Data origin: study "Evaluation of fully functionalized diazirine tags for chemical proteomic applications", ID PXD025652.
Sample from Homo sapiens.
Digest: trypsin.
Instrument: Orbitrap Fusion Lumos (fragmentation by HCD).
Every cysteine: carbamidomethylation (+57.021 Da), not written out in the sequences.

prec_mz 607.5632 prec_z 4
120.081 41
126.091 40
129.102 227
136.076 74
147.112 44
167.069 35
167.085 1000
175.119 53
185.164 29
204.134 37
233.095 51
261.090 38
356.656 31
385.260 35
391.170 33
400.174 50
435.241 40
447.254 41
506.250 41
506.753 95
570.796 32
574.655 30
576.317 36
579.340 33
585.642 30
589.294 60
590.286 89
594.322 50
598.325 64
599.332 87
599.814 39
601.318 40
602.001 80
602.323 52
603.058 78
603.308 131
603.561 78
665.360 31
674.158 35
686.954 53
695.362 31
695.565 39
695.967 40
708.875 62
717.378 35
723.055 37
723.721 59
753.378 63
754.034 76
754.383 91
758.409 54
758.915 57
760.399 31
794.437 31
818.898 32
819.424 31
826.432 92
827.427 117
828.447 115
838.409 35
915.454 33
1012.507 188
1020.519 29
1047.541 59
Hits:
  MEKGEHSIVYLKPSYAFGSVGK: almost certain, 99%
PTMs: none; Intensity explained: 36%; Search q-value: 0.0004; Source protein: Peptidyl-prolyl cis-trans isomerase FKBP4 (FKBP4, Q02790); Residues: 211-232; Order not fixed by the main ion series: M1-E2, K3-H6, Y10-K12, S14-Y15, G18-V20
Peak annotations: imm. F 120.081, y1-H2O 129.102, imm. Y 136.076, y1 147.112, y2 204.134, a2 233.095, b2 261.090, b6 2+ 356.656, b7-H2O 2+ 391.170, b7 2+ 400.174, y5 447.254, b9 2+ 506.250, y10 2+ 506.753, y6-H2O 576.317, y6 594.322, precursor-H2O 4+ 603.058, precursor-NH3 4+ 603.308, precursor-NH3 4+ isotope 603.561, y7 665.360, y13 2+ 708.875, y20 3+ 723.055, y14 2+ 758.409, y14 2+ isotope 758.915, y9 915.454, y10 1012.507